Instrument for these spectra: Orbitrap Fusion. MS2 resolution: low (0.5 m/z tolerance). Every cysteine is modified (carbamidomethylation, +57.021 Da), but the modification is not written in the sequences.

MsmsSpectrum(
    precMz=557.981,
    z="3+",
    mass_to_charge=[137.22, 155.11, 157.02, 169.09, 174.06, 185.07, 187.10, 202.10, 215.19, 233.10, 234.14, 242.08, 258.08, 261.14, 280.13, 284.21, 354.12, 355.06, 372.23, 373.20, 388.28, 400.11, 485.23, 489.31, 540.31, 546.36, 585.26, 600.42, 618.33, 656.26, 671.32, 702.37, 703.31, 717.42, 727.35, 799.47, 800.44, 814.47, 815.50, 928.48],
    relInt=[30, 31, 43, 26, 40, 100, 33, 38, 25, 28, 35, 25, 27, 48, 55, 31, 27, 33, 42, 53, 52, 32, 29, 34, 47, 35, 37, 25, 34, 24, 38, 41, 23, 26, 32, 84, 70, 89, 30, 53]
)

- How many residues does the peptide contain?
  Length: 15 residues.

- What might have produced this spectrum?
    NSSTIIQNPVETPK(+8.01)K(+8.01), confident

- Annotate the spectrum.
  185.07: b2-NH3 | 814.47: y7 | 928.48: y8 | 388.28: y3 | 261.14: a3 | 174.06: a2 | 202.10: b2 | 585.26: y10^2 | 618.33: y5 | 489.31: y4 | 155.11: y1 | 815.50: y7 13C | 137.22: y1-H2O or y2-H2O^2 | 485.23: b5-H2O | 717.42: y6 | 600.42: y5-H2O

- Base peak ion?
  The annotation at m/z 185.07 is b2-NH3, which stands for the first 2 residues (NS), charge 1+ after loss of ammonia.